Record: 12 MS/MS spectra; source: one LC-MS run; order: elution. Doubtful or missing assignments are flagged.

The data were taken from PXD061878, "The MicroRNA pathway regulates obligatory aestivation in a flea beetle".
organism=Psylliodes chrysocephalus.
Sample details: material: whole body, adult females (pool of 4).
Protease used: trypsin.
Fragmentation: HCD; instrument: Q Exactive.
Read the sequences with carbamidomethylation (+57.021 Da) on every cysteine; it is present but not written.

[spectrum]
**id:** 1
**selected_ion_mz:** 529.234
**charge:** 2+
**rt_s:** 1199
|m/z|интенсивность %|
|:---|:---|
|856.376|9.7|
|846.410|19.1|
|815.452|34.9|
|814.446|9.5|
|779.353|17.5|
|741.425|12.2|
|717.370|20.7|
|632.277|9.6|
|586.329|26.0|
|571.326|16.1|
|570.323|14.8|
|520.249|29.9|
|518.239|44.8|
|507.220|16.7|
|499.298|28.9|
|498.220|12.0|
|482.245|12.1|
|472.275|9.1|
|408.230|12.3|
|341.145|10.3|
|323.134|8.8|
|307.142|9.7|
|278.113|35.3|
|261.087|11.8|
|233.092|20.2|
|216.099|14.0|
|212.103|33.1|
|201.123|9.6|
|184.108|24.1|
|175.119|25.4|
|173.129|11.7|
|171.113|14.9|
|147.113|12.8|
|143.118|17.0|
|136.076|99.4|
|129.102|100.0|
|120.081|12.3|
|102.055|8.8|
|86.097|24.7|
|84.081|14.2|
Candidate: YNFNPNCK at M+1, probability 99%
Mods: only the fixed ones
Monoisotopic mass: 1055.4495 Da
Fragment ions:
mz,ion
129.102,y1-H2O
136.076,immonium Y
518.239,y4
278.113,b2
779.353,y6
84.081,immonium K-NH3
147.113,y1
120.081,immonium F
261.087,b2-NH3
307.142,y2
632.277,y5

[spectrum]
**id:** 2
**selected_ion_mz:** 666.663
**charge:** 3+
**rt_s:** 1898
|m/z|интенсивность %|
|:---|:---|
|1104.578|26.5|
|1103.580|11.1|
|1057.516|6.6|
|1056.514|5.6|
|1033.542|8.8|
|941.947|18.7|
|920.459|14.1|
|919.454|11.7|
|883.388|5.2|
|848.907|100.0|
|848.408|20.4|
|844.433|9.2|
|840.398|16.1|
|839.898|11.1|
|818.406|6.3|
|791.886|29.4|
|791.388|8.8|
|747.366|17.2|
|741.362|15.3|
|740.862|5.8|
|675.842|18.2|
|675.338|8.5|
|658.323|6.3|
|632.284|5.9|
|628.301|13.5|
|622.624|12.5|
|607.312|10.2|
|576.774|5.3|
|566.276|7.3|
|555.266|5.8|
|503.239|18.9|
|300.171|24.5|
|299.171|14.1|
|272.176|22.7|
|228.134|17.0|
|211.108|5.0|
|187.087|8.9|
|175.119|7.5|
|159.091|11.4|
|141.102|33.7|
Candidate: LWN[Deamidated]TMHRPDLVEPACR at M+2, probability 75%; or LWNTMHRPDLVEPACR at M+3, probability 15%
Fragment ions, taking the likeliest candidate:
mz,ion
848.907,y14(2+)
791.886,y13(2+)+i
300.171,b2
272.176,a2
503.239,y4
941.947,y15(2+)
675.842,y11(2+)+i
747.366,b12(2+)
840.398,y14-NH3(2+)
741.362,y12(2+)+i
159.091,immonium W
839.898,y14-H2O(2+)
844.433,y7
791.388,y13(2+)
675.338,y11(2+)
175.119,y1
1057.516,y9+i
632.284,y5
740.862,y12(2+)
1056.514,y9
576.774,b9(2+)

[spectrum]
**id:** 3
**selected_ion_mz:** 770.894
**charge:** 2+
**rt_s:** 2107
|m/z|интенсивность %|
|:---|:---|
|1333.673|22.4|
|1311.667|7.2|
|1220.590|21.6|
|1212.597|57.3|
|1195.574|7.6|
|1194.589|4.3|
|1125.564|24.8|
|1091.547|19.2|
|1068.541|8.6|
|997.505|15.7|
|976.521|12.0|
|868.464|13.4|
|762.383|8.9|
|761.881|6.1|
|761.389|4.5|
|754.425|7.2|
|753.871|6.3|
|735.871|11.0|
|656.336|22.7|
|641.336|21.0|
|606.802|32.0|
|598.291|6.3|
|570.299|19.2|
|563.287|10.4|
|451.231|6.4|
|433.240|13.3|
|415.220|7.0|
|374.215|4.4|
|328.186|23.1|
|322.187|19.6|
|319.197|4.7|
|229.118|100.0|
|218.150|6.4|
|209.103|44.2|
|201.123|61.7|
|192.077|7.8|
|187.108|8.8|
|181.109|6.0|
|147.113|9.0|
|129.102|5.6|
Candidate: DLVSGAENLAHNTAK at M+1, probability 99%
Mods: none
Monoisotopic mass: 1538.7689 Da
Fragment ions:
mz,ion
229.118,b2
201.123,a2
1212.597,y12
209.103,internal AH
606.802,y12(2+)
1125.564,y11
328.186,b3
656.336,y13(2+)
641.336,y6
322.187,internal LAH
570.299,y5
997.505,y9
868.464,y8
433.240,y4
563.287,y11(2+)
147.113,y1
762.383,prec-NH3(2+)+i
187.108,internal VS
1068.541,y10
1195.574,y12-NH3
754.425,y7
1311.667,y13
415.220,b4
218.150,y2
598.291,y12-NH3(2+)
761.881,prec-NH3(2+)
181.109,internal AH-CO
129.102,y1-H2O
319.197,y3
761.389,prec-H2O(2+)
1194.589,y12-H2O

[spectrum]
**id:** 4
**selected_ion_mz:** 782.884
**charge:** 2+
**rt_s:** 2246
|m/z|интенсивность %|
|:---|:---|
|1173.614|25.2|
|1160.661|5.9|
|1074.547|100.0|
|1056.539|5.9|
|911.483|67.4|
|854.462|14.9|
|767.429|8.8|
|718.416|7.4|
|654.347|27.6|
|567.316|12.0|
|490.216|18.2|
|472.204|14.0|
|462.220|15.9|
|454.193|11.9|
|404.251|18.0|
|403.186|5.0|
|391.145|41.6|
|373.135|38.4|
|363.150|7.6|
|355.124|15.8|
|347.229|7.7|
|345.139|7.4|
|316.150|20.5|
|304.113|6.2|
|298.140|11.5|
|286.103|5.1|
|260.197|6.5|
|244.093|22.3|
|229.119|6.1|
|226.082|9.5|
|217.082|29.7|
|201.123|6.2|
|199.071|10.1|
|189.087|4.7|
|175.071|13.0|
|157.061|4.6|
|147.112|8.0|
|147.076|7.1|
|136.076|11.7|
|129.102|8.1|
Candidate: SSSEVYGSISYGSLK at M+1, probability 99%
Mods: none
Monoisotopic mass: 1562.7464 Da
Fragment ions:
mz,ion
1074.547,y10
911.483,y9
391.145,b4
373.135,b4-H2O
217.082,internal SE
654.347,y6
1173.614,y11
244.093,b3-H2O
316.150,internal SEV
490.216,b5
404.251,y4
462.220,a5
854.462,y8
472.204,b5-H2O
175.071,b2
567.316,y5
136.076,immonium Y
298.140,internal SEV-H2O
199.071,internal SE-H2O
767.429,y7
129.102,y1-H2O
147.112,y1
347.229,y3
363.150,a4
147.076,a2
260.197,y2
201.123,internal SI
304.113,internal SSE
229.119,internal EV
1056.539,y10-H2O
286.103,internal SSE-H2O
189.087,internal SE-CO
157.061,b2-H2O

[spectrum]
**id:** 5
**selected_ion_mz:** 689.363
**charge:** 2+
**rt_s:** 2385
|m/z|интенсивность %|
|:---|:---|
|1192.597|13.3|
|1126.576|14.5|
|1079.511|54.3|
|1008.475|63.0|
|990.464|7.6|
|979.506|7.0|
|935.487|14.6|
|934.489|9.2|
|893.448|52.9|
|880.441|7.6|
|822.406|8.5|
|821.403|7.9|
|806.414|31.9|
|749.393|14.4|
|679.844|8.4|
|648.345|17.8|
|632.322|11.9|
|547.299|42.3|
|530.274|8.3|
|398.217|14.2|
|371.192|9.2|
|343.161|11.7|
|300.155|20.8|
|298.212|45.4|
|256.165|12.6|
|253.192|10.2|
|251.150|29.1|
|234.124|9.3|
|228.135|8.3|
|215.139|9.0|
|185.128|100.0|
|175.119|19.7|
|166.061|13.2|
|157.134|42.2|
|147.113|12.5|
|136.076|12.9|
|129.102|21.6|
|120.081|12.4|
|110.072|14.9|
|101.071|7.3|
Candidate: LALADSGTTPFQR at M+1, probability 99%
Mods: none
Monoisotopic mass: 1375.7096 Da
Fragment ions:
mz,ion
185.128,b2
1008.475,y9
1079.511,y10
893.448,y8
298.212,b3
547.299,y4
157.134,a2
806.414,y7
300.155,internal LAD
175.119,y1
648.345,y5
749.393,y6
1192.597,y11
256.165,internal ALA
120.081,immonium F
632.322,y12(2+)
371.192,internal ALAD
530.274,y4-NH3
990.464,y9-H2O
101.071,immonium Q

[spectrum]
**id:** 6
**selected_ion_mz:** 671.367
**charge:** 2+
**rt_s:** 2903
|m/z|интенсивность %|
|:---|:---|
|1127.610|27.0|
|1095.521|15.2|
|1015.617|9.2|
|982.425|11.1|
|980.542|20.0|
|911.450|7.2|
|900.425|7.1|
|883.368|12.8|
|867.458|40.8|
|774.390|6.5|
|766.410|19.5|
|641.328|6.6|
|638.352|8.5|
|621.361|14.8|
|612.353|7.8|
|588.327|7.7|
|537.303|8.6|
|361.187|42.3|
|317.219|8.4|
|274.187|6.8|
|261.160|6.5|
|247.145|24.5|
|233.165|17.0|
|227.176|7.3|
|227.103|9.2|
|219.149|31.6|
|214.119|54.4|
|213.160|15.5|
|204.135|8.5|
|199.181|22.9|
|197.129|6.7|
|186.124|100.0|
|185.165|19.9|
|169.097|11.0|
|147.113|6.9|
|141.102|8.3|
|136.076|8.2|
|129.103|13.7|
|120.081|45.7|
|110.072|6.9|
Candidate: NVFITGATGYLGK at M+1, probability 99%
Mods: none
Monoisotopic mass: 1339.7136 Da
Fragment ions:
mz,ion
186.124,a2
214.119,b2
120.081,immonium F
361.187,b3
867.458,y9
219.149,internal VF-CO
1127.610,y11
247.145,internal VF
980.542,y10
766.410,y8
233.165,internal FI-CO
129.103,y1-H2O
537.303,y5
204.135,y2
638.352,y6
317.219,y3
136.076,immonium Y
147.113,y1
261.160,internal FI

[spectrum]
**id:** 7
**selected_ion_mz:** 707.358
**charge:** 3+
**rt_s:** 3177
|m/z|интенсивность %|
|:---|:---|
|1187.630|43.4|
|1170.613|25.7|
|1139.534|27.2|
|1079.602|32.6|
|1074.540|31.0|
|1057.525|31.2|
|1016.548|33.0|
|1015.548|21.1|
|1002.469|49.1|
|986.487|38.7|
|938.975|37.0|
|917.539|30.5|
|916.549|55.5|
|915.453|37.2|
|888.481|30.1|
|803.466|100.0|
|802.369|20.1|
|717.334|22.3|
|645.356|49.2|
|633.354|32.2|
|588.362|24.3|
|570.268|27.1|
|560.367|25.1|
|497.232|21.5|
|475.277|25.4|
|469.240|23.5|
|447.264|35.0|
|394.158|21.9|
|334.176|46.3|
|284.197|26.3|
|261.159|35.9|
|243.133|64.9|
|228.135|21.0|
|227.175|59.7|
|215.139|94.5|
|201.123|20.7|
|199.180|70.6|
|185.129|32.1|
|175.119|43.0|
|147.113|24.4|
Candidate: LESTSHILVHGLDMFYTR at M+1, probability 85%
Mods: none
Monoisotopic mass: 2118.0568 Da
Fragment ions:
mz,ion
215.139,a2
243.133,b2
1002.469,y8
175.119,y1
938.975,y16(2+)
1139.534,y9
570.268,y9(2+)
717.334,y5

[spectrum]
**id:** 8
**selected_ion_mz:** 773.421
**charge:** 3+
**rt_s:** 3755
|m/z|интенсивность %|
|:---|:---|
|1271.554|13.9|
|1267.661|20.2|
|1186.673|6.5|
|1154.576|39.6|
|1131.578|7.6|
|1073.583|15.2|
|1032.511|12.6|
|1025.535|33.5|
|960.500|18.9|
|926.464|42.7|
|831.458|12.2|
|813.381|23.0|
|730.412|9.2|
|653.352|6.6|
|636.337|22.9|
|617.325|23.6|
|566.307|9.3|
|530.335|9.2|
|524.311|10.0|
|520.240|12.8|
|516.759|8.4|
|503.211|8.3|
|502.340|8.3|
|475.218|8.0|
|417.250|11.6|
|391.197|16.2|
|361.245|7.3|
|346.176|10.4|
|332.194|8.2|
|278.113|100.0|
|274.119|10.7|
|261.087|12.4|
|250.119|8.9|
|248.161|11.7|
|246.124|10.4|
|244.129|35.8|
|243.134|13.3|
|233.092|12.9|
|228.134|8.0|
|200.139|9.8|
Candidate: AVNKDFVSGNVLIETIGLN[Deamidated]GQK at M+1, probability 45%
Fragment ions:
mz,ion
617.325,y6
960.500,y9
1073.583,y10
1032.511,b10
831.458,y8
730.412,y7
516.759,b10(2+)
332.194,y3
1131.578,b11
1186.673,y11

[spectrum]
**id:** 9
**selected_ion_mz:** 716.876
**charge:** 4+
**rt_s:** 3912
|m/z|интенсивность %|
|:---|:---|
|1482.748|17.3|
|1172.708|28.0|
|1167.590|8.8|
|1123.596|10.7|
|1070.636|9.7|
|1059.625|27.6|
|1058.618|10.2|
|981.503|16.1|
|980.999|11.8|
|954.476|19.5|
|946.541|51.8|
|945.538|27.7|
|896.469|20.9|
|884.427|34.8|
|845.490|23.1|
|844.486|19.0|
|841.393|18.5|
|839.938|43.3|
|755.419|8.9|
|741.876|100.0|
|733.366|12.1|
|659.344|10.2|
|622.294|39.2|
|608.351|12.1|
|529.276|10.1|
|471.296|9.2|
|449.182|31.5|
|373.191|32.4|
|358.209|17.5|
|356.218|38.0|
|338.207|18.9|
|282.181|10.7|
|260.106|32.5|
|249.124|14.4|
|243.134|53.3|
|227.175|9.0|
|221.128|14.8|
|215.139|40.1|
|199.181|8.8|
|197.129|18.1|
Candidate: TDNRPPVLVMHGLLGSSADFFHIGPGK at M+2, probability 90%
Mods: none
Monoisotopic mass: 2861.4647 Da
Fragment ions:
mz,ion
358.209,y4
981.503,b19(2+)+i
608.351,y6
980.999,b19(2+)
1123.596,b10
659.344,b12(2+)
471.296,y5
755.419,y7

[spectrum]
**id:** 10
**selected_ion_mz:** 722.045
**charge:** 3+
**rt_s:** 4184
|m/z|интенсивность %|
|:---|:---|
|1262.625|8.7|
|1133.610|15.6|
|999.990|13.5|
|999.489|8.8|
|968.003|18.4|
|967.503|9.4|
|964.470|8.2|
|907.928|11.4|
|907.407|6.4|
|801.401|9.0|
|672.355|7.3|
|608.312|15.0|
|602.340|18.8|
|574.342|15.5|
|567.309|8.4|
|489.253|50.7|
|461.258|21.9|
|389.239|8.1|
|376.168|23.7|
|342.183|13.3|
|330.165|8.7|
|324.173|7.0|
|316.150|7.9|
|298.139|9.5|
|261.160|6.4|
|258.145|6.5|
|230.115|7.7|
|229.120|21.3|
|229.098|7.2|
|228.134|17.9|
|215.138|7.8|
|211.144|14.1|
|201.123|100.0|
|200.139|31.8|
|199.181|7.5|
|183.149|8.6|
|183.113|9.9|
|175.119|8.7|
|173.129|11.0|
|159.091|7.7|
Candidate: DISIDDKLEPEEYLIIEK at M+2, probability 60%
Fragment ions:
mz,ion
201.123,a2
229.120,b2
968.003,y16(2+)+i
1133.610,y9
999.990,b17-NH3(2+)
298.139,b3-H2O
967.503,y16(2+)
567.309,y9(2+)
389.239,y3
316.150,b3
258.145,y2-H2O

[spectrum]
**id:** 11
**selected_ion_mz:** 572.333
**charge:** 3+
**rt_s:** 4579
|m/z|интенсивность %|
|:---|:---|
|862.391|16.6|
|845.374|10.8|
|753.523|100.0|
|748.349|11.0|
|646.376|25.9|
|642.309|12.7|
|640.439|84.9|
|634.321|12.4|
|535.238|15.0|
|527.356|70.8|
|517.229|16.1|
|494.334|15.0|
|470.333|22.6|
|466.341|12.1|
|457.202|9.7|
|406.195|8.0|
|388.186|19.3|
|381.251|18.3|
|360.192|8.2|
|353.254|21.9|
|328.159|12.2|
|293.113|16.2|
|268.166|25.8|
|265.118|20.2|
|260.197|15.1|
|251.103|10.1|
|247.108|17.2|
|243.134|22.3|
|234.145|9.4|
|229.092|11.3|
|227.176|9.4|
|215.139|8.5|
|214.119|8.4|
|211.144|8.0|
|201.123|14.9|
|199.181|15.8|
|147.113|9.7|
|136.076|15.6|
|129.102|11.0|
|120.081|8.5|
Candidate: EYIEVNNVLLGPLIK at M+1, probability 99%
Mods: none
Monoisotopic mass: 1712.9713 Da
Fragment ions:
mz,ion
753.523,y7
640.439,y6
527.356,y5
646.376,y12-NH3(2+)
268.166,internal LGP
470.333,y4
243.134,internal IE
265.118,a2
388.186,b3-H2O
381.251,internal LLGP
862.391,b7
293.113,b2
517.229,b4-H2O
199.181,internal LL-CO
136.076,immonium Y
260.197,y2
535.238,b4
328.159,internal VNN
229.092,internal NN
129.102,y1-H2O
748.349,b6
845.374,b7-NH3
457.202,internal EVNN
147.113,y1
227.176,internal LL
215.139,internal IE-CO
214.119,internal VN
211.144,internal PL
406.195,b3

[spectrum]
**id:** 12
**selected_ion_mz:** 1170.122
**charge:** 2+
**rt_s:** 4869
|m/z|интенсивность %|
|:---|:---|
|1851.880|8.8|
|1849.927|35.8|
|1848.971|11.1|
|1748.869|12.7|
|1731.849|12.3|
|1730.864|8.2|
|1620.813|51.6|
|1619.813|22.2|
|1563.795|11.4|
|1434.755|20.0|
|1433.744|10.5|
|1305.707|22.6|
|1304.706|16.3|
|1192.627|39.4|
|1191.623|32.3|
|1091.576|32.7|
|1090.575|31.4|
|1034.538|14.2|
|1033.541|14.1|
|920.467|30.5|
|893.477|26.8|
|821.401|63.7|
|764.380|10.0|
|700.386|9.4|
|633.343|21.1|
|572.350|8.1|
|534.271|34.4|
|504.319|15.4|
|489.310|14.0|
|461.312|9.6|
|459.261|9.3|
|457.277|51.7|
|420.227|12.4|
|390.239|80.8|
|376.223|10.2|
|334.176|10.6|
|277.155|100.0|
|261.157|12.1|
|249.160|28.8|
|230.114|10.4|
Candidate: IYLVTQGEELTGLVGMVNCLK at M+2, probability 70%; or IYLVTQ[Deamidated]GEELTGLVGMVNCLK at M+1, probability 30%
Fragment ions, taking the likeliest candidate:
mz,ion
277.155,b2
390.239,b3
821.401,y7
1620.813,y15+i
1192.627,y11+i
534.271,y4
1091.576,y10+i
1191.623,y11
1090.575,y10
920.467,y8
249.160,a2
1305.707,y12+i
1619.813,y15
633.343,y5
1434.755,y13+i
1304.706,y12
489.310,b4
420.227,y3
1433.744,y13
230.114,internal TQ
376.223,internal YLV
764.380,y6
461.312,a4
572.350,b5-H2O